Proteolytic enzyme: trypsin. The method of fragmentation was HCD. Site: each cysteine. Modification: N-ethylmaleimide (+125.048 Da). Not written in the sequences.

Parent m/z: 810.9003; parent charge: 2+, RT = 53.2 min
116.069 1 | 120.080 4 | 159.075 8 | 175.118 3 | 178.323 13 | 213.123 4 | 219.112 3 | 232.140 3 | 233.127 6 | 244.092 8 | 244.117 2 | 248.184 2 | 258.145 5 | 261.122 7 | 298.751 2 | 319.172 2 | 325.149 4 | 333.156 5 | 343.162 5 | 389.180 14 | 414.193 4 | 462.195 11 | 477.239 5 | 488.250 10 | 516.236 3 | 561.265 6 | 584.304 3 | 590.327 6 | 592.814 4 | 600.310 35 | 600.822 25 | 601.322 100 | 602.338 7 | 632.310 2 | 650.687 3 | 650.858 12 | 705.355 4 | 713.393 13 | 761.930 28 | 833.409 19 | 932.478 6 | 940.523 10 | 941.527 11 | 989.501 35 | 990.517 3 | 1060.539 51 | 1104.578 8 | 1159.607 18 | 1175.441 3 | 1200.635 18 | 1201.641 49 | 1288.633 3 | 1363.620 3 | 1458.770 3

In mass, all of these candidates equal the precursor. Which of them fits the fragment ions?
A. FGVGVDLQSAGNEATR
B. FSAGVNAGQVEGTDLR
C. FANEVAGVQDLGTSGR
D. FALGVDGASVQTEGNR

Choose C, FANEVAGVQDLGTSGR.

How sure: 99%
Peak labels: F immonium = 120.080, y1 = 175.118, b2 = 219.112, y2 = 232.140, y3 = 319.172, internal NEV-H2O = 325.149, b3 = 333.156, internal NEV = 343.162, b4 = 462.195, y5 = 477.239, b5 = 561.265, y6 = 590.327, b6 = 632.310, y7 = 705.355, y8 = 833.409, y9 = 932.478, y10 = 989.501, y11 = 1060.539, y12 = 1159.607, y13 = 1288.633